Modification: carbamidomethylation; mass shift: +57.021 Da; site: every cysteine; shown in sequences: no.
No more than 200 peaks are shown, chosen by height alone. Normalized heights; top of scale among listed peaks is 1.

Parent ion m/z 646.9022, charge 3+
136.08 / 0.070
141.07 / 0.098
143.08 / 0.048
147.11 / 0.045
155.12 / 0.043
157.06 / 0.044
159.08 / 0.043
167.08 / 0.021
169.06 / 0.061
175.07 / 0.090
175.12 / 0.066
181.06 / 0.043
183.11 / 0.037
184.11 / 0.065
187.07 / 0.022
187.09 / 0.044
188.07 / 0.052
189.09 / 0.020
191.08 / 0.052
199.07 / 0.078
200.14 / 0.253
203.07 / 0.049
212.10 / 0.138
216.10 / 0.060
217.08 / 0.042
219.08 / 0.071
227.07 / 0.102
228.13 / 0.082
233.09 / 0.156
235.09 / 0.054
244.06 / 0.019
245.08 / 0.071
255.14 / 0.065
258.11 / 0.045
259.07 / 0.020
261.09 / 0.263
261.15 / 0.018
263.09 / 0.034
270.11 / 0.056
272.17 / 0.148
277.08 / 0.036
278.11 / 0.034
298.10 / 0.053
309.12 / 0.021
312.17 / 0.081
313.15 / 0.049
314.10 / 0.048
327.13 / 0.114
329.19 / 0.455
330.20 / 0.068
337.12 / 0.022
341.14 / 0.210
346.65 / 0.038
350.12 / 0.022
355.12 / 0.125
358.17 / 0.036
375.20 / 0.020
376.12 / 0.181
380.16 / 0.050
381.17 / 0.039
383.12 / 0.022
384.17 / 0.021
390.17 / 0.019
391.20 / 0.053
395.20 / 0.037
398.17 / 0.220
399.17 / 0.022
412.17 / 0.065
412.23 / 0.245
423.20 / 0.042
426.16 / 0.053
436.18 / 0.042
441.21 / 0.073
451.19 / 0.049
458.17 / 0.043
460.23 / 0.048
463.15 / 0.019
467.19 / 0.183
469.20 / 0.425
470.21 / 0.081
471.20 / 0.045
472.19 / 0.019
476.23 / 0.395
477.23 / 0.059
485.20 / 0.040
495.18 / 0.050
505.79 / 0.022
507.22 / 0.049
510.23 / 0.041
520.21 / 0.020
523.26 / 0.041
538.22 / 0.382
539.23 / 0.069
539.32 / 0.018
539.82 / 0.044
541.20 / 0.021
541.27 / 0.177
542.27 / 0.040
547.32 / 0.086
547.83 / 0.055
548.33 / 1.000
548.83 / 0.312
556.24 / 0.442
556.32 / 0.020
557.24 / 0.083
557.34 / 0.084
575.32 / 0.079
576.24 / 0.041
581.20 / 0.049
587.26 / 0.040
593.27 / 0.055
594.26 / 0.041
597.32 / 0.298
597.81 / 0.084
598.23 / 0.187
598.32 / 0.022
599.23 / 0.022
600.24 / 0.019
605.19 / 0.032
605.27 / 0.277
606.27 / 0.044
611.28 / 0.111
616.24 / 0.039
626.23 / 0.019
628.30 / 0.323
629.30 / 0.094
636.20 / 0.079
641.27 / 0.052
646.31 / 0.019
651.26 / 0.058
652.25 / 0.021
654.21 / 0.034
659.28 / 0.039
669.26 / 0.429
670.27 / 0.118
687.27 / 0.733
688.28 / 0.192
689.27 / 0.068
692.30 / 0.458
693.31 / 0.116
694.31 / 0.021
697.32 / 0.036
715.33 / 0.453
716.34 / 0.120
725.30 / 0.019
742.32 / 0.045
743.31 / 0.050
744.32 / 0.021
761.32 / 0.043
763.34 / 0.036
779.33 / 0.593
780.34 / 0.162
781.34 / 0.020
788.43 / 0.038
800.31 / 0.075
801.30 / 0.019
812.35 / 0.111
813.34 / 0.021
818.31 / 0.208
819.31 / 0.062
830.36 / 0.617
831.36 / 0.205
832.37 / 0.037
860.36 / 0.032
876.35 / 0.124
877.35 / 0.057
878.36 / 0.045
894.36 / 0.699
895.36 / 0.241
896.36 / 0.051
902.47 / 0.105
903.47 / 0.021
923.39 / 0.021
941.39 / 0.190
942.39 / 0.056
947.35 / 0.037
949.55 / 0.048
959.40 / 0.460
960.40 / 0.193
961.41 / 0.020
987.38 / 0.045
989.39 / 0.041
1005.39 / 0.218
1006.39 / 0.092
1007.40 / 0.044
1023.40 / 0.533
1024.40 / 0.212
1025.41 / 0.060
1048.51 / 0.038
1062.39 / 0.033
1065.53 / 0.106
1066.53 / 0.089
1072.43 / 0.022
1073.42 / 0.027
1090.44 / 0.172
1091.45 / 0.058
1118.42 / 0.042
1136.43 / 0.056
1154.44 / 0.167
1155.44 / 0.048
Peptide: AS(ph)AEGASMMEDSSEM(ox)GPR
Match probability: 0.95
Other possibilities: ASAEGAS(ph)MMEDSSEM(ox)GPR - 0.05
Localization is not certain.
Modified residues: phosphorylation on S2 and oxidation on M15 | Formula: C70H116N21O35PS3 | Theoretical neutral mass: 1937.6842 Da | Cleavages seen: 11 of 17 | Residues whose order the peaks leave open: A1-S7
Assignments (best match):
141.07  b2-H3PO4+
157.06  internal-SS-H2O
159.08  internal-AS
169.06  internal-EG-H2O
175.07  internal-SS
175.12  y1+
187.07  internal-EG
189.09  internal-SE-CO
191.08  internal-SM-CO
199.07  internal-SE-H2O
203.07  internal-DS
212.10  b3-H3PO4+
216.10  internal-GAS
217.08  internal-SE
219.08  internal-SM
227.07  internal-ED-H2O
233.09  internal-ME-CO
235.09  internal-MM-CO
245.08  internal-ED
255.14  y2-NH3+
258.11  internal-AEG
259.07  internal-EM(ox)-H2O
261.09  internal-ME
263.09  internal-MM
272.17  y2+
277.08  internal-EM(ox)
312.17  y3-NH3+
329.19  y3+
330.20  y3+ isotope
341.14  b4-H3PO4+
346.65  y6++
350.12  internal-SMM
358.17  y7-CH4SO++
376.12  internal-MED
381.17  y7-H2O++
390.17  y7++
398.17  b5-H3PO4+
399.17  b5-H3PO4+ isotope
412.23  y4-CH4SO+
463.15  internal-MEDS
469.20  b6-H3PO4+
470.21  b6-H3PO4+ isotope
471.20  b6-H3PO4+ 2nd isotope
476.23  y4+
477.23  y4+ isotope
541.27  y5-CH4SO+
542.27  y5-CH4SO+ isotope
556.24  b7-H3PO4+
557.24  b7-H3PO4+ isotope
587.26  y5-H2O+
605.27  y5+
606.27  y5+ isotope
626.23  a7+
628.30  y6-CH4SO+
629.30  y6-CH4SO+ isotope
636.20  b7-H2O+
654.21  b7+
687.27  b8-H3PO4+
688.28  b8-H3PO4+ isotope
689.27  b8-H3PO4+ 2nd isotope
692.30  y6+
693.31  y6+ isotope
694.31  y6+ 2nd isotope
715.33  y7-CH4SO+
716.34  y7-CH4SO+ isotope
761.32  y7-H2O+
779.33  y7+
780.34  y7+ isotope
781.34  y7+ 2nd isotope
818.31  b9-H3PO4+
819.31  b9-H3PO4+ isotope
830.36  y8-CH4SO+
831.36  y8-CH4SO+ isotope
832.37  y8-CH4SO+ 2nd isotope
876.35  y8-H2O+
877.35  y8-H2O+ isotope
878.36  y8-H2O+ 2nd isotope
894.36  y8+
895.36  y8+ isotope
896.36  y8+ 2nd isotope
947.35  b10-H3PO4+
959.40  y9-CH4SO+
960.40  y9-CH4SO+ isotope
961.41  y9-CH4SO+ 2nd isotope
1005.39  y9-H2O+
1006.39  y9-H2O+ isotope
1007.40  y9-H2O+ 2nd isotope
1023.40  y9+
1024.40  y9+ isotope
1025.41  y9+ 2nd isotope
1062.39  b11-H3PO4+
1090.44  y10-CH4SO+
1091.45  y10-CH4SO+ isotope
1136.43  y10-H2O+
1154.44  y10+
1155.44  y10+ isotope

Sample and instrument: Species: Xenopus tropicalis. Sample details: material: whole embryo lysate, soluble fraction; genotype: mink1 crispant; treatment: Cas9 with mink1 sgRNA injection; time: stage 12. These spectra were measured on LTQ Orbitrap Elite.